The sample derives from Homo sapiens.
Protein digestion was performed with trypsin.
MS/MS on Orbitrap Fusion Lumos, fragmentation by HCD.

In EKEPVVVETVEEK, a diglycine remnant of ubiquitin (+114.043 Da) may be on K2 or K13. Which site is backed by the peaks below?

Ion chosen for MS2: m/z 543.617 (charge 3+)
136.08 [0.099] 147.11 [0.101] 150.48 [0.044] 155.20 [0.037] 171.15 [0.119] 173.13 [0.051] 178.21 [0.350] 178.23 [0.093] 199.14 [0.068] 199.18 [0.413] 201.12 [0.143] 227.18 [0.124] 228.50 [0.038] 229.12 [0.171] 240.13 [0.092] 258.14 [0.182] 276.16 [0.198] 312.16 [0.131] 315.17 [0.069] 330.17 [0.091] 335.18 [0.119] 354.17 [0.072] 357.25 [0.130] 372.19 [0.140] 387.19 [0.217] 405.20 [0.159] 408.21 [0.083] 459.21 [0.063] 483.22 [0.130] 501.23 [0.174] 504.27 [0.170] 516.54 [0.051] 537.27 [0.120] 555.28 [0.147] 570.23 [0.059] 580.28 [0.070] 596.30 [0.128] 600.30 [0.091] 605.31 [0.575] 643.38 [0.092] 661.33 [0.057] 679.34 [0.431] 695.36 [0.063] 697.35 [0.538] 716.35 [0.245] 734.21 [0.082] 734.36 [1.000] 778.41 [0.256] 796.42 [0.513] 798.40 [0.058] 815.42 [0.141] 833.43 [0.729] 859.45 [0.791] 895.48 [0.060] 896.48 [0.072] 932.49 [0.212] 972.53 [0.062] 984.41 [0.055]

A fit to y5+ at 605.31, y6+ at 734.36 and y7+ at 833.43 is obtained with K2 and not with K13. Modification site K2, peptide EK(gg)EPVVVETVEEK.

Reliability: firm
Peaks accounted for: y1+ at 147.11, int. VV-CO at 171.15, int. TV-CO at 173.13, int. VV at 199.14, int. TV at 201.12, int. VE at 229.12, y2-H2O+ at 258.14, y2+ at 276.16, int. VET-H2O at 312.16, int. VET at 330.17, b2-H2O+ at 354.17, b2+ at 372.19, y3-H2O+ at 387.19, y3+ at 405.20, y7-H2O++ at 408.21, int. ETVE at 459.21, b3-H2O+ at 483.22, b3+ at 501.23, y4+ at 504.27, y5+ at 605.31, b5-H2O+ at 679.34, b5+ at 697.35, y6-H2O+ at 716.35, y6+ at 734.36, b6-H2O+ at 778.41, b6+ at 796.42, y7-H2O+ at 815.42, y7+ at 833.43, b7+ at 895.48, y8+ at 932.49